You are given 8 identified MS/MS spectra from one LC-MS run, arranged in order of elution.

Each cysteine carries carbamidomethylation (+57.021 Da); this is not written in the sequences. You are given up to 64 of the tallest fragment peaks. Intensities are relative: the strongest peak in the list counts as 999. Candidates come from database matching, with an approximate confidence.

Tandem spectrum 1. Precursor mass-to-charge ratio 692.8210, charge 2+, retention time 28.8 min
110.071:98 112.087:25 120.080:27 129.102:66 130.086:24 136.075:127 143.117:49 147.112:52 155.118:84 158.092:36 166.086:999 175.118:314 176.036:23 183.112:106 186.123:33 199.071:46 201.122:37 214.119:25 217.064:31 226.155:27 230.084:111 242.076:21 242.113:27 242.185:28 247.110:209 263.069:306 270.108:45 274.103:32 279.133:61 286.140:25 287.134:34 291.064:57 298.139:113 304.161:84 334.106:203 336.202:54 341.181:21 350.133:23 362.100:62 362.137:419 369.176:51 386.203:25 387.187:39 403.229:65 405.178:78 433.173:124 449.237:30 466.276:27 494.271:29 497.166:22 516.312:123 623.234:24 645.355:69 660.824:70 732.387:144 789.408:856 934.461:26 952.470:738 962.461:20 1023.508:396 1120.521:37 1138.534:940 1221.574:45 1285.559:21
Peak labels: 175.118 = y1; 304.161 = y2; 403.229 = y3; 516.312 = y4; 645.355 = y5; 732.387 = y6; 789.408 = y7; 952.470 = y8; 1023.508 = y9; 1138.534 = y10; 1285.559 = y11; 247.110 = b2; 362.137 = b3; 433.173 = b4; 158.092 = y1-NH3; 287.134 = y2-NH3; 386.203 = y3-NH3; 934.461 = y8-H2O; 1120.521 = y10-H2O; 1221.574 = y11-CH4SO; 183.112 = b2-CH4SO; 298.139 = b3-CH4SO; 369.176 = b4-CH4SO; 405.178 = a4; 660.824 = parent-CH4SO^2; 263.069 = M[+15.9949]D internal; 274.103 = GSE internal; 334.106 = M[+15.9949]DA internal; 350.133 = DAY internal; 387.187 = GSEL internal; 497.166 = M[+15.9949]DAY internal; 112.087 = immonium R-NH3; 136.075 = immonium Y
Rank 1: VM[+15.9949]DAYGSELVER 99%
Organism: Homo sapiens

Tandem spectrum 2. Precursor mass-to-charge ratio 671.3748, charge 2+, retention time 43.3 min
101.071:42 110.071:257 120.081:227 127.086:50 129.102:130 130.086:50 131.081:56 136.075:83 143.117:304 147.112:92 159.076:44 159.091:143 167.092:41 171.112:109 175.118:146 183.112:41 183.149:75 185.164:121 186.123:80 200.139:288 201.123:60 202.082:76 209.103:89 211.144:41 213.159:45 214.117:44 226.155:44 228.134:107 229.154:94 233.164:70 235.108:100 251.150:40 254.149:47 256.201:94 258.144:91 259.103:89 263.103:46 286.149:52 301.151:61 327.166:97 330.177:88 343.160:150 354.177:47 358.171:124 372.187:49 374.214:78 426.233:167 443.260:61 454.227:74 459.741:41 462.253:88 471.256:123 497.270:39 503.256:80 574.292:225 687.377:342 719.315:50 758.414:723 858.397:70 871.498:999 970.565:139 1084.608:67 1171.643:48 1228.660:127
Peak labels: 175.118 = y1; 374.214 = y3; 503.256 = y4; 574.292 = y5; 687.377 = y6; 758.414 = y7; 871.498 = y8; 970.565 = y9; 1084.608 = y10; 1171.643 = y11; 1228.660 = y12; 171.112 = b2; 258.144 = b3; 372.187 = b4; 471.256 = b5; 286.149 = y2-NH3; 354.177 = b4-H2O; 454.227 = b5-NH3; 143.117 = a2; 443.260 = a5; 185.164 = VL-CO internal; 186.123 = NV-CO internal; 202.082 = SN internal; 213.159 = VL internal; 214.117 = NV internal; 259.103 = GSN internal; 301.151 = SNV internal; 358.171 = GSNV internal; 101.071 = immonium Q
Rank 1: IGSNVLALAEAQR 99%
Organism: Homo sapiens

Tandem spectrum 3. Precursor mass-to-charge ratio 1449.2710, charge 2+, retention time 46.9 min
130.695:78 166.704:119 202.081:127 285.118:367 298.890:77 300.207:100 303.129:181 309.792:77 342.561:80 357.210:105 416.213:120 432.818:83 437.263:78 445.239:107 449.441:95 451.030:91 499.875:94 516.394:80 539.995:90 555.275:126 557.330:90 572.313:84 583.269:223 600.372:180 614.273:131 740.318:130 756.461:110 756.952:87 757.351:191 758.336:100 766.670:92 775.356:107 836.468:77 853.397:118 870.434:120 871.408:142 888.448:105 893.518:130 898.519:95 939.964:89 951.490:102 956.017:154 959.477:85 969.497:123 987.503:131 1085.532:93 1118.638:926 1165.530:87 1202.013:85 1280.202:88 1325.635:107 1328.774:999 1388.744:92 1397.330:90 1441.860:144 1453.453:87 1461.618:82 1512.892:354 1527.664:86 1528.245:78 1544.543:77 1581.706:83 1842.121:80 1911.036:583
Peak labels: 600.372 = y6; 756.461 = y7; 893.518 = y8; 1118.638 = y11; 1328.774 = y13; 1441.860 = y14; 1512.892 = y15; 756.952 = y15^2; 1911.036 = y19; 956.017 = y19^2; 202.081 = b2; 303.129 = b3; 416.213 = b4; 775.356 = b8; 888.448 = b9; 987.503 = b10; 285.118 = b3-H2O; 614.273 = b6-NH3; 757.351 = b8-H2O; 758.336 = b8-NH3; 870.434 = b9-H2O; 871.408 = b9-NH3; 969.497 = b10-H2O; 357.210 = SGLV internal; 583.269 = PEGDAL internal
Rank 1: NSTLNTSGLVPEGDALPIPGAHRPGVVTK 90%
Organism: Homo sapiens

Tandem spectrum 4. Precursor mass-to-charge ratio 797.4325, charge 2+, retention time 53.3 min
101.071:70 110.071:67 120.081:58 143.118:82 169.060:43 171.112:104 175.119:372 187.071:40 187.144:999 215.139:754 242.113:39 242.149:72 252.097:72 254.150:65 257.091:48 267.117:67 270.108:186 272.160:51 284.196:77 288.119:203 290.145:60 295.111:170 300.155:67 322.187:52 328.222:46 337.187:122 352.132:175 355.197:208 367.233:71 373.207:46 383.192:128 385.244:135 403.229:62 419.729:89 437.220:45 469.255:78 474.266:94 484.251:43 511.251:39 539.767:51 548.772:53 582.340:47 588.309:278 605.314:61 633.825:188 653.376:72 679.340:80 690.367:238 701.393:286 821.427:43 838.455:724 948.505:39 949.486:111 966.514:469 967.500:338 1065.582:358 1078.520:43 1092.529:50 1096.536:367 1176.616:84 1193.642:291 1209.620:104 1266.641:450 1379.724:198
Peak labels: 175.119 = y1; 290.145 = y2; 403.229 = y3; 474.266 = y4; 588.309 = y5; 701.393 = y6; 838.455 = y7; 419.729 = y7^2; 967.500 = y8; 484.251 = y8^2; 1096.536 = y9; 548.772 = y9^2; 1209.620 = y10; 605.314 = y10^2; 1266.641 = y11; 633.825 = y11^2; 1379.724 = y12; 690.367 = y12^2; 215.139 = b2; 328.222 = b3; 385.244 = b4; 821.427 = y7-NH3; 949.486 = y8-H2O; 1078.520 = y9-H2O; 539.767 = y9-H2O^2; 367.233 = b4-H2O; 187.144 = a2; 143.118 = LG-CO internal; 171.112 = LG internal; 284.196 = LLG internal; 300.155 = GLE internal; 110.071 = immonium H
Rank 1: TLLGLEEHLNALDR 99%
Organism: Homo sapiens

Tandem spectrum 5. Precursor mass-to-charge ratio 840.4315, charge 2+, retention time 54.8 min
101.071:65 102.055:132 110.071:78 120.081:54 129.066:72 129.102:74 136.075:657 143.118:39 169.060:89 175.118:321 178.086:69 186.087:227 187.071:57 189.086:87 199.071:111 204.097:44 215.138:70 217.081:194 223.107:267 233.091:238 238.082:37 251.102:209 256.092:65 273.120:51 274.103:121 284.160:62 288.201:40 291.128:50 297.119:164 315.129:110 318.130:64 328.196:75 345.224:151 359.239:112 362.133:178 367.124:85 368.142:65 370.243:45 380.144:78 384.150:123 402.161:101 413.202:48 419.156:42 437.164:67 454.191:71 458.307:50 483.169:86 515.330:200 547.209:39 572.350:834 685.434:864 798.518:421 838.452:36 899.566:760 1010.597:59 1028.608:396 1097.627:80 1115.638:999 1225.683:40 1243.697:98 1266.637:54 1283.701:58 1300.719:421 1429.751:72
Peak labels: 175.118 = y1; 288.201 = y2; 345.224 = y3; 458.307 = y4; 515.330 = y5; 572.350 = y6; 685.434 = y7; 798.518 = y8; 899.566 = y9; 1028.608 = y10; 1115.638 = y11; 1243.697 = y12; 1300.719 = y13; 1429.751 = y14; 251.102 = b2; 380.144 = b3; 437.164 = b4; 328.196 = y3-NH3; 1010.597 = y10-H2O; 1097.627 = y11-H2O; 1225.683 = y12-H2O; 1283.701 = y13-NH3; 233.091 = b2-H2O; 362.133 = b3-H2O; 419.156 = b4-H2O; 547.209 = b5-H2O; 223.107 = a2; 169.060 = EG-H2O internal; 186.087 = GQ internal; 187.071 = EG internal; 189.086 = SE-CO internal; 199.071 = SE-H2O internal; 215.138 = TI internal; 217.081 = SE internal; 256.092 = SEG-H2O internal; 273.120 = GQS internal; 274.103 = SEG internal; 297.119 = EGQ-H2O internal; 315.129 = EGQ internal; 318.130 = SET internal; 402.161 = SEGQ internal; 101.071 = immonium Q; 102.055 = immonium E; 136.075 = immonium Y
Rank 1: YSEGQSETILGGLGLR 99%
Organism: Homo sapiens

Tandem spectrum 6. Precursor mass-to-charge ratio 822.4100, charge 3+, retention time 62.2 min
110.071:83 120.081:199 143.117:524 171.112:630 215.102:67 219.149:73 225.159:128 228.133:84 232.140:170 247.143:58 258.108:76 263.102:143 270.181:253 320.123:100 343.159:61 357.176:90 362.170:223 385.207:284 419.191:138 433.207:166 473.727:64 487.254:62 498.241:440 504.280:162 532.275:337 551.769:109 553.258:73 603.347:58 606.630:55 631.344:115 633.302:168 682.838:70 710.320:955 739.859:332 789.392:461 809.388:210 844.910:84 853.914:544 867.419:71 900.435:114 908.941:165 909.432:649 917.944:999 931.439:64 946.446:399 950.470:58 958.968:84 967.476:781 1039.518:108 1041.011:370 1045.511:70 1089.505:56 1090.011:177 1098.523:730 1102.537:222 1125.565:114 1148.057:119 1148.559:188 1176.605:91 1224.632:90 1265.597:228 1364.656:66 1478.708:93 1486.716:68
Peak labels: 232.140 = y2; 498.241 = y4; 710.320 = y6; 809.388 = y7; 946.446 = y8; 473.727 = y8^2; 1045.511 = y9; 1102.537 = y10; 551.769 = y10^2; 1265.597 = y11; 633.302 = y11^2; 1364.656 = y12; 682.838 = y12^2; 1478.708 = y13; 739.859 = y13^2; 789.392 = y14^2; 853.914 = y15^2; 917.944 = y16^2; 967.476 = y17^2; 1041.011 = y18^2; 1098.523 = y19^2; 1148.057 = y20^2; 171.112 = b2; 270.181 = b3; 385.207 = b4; 532.275 = b5; 631.344 = b6; 844.910 = y15-H2O^2; 908.941 = y16-H2O^2; 909.432 = y16-NH3^2; 958.968 = y17-NH3^2; 1090.011 = y19-NH3^2; 143.117 = a2; 504.280 = a5; 603.347 = a6; 215.102 = VD internal; 219.149 = FV-CO internal; 228.133 = VQ internal; 247.143 = FV internal; 258.108 = QE internal; 263.102 = DF internal; 343.159 = EVN internal; 357.176 = VQE internal; 362.170 = VDF internal; 110.071 = immonium H; 120.081 = immonium F; 1148.559 = y20^2+i
Rank 1: GLVDFVQEVNVYGVHVPDHEGR 99%
Organism: Homo sapiens

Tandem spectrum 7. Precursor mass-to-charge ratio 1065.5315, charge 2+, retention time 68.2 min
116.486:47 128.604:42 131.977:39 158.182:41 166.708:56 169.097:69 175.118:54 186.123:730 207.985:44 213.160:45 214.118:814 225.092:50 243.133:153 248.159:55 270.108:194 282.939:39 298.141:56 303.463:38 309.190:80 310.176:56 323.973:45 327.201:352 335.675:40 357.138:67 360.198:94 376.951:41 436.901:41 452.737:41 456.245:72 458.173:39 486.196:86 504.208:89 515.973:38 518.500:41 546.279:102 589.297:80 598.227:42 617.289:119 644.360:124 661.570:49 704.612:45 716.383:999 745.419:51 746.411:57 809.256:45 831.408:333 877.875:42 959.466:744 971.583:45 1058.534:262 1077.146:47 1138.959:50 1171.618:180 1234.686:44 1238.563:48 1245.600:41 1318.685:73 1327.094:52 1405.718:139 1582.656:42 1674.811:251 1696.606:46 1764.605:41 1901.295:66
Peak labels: 175.118 = y1; 360.198 = y3; 546.279 = y4; 716.383 = y6; 831.408 = y7; 1058.534 = y10; 1318.685 = y12; 1405.718 = y13; 1674.811 = y16; 214.118 = b2; 327.201 = b3; 456.245 = b4; 309.190 = b3-H2O; 310.176 = b3-NH3; 186.123 = a2; 213.160 = VL internal; 243.133 = LE internal; 270.108 = PGD internal; 357.138 = PGDS internal; 504.208 = PGDSF internal; 617.289 = PGDSFL internal
Rank 1: NVLEPGDSFLVGAN[+0.9840]GIWGQR 99%
Organism: Homo sapiens

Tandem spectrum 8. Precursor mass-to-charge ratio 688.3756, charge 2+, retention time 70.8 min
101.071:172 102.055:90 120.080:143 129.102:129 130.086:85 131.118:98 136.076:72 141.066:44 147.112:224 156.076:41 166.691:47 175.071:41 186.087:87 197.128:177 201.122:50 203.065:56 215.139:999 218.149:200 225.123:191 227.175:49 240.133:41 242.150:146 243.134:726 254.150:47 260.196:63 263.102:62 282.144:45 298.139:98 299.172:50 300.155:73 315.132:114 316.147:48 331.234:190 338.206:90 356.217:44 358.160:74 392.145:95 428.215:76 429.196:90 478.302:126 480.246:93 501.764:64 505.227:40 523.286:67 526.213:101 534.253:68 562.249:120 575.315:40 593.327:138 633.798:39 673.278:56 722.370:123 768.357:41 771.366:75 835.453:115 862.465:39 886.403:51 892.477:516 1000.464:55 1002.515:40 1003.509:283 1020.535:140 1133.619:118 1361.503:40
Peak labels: 147.112 = y1; 218.149 = y2; 331.234 = y3; 478.302 = y4; 593.327 = y5; 722.370 = y6; 835.453 = y7; 892.477 = y8; 1020.535 = y9; 1133.619 = y10; 243.134 = b2; 356.217 = b3; 129.102 = y1-H2O; 130.086 = y1-NH3; 201.122 = y2-NH3; 575.315 = y5-H2O; 1002.515 = y9-H2O; 1003.509 = y9-NH3; 501.764 = y9-H2O^2; 225.123 = b2-H2O; 338.206 = b3-H2O; 523.286 = b5-H2O; 102.055 = a1; 215.139 = a2; 186.087 = QG internal; 227.175 = LL internal; 242.150 = LQ internal; 263.102 = DF internal; 282.144 = GLE-H2O internal; 299.172 = LQG internal; 300.155 = GLE internal; 358.160 = LED internal; 392.145 = EDF internal; 428.215 = QGLE internal; 505.227 = LEDF internal; 101.071 = immonium Q; 120.080 = immonium F
Rank 1: Q[+0.9840]LLQGLEDFIAK 99%
Organism: Homo sapiens

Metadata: Species: Homo sapiens. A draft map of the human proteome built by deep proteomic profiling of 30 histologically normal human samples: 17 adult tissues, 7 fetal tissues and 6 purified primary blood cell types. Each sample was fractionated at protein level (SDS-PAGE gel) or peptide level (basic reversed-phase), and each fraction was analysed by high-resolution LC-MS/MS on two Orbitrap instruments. Conditions of this sample: clinical group: histologically normal; time: adult; material: liver; extract: basic reversed-phase peptide fractionation; method: basic reversed-phase fractionation, LTQ Orbitrap Velos; fraction: 18. Fragmented using HCD.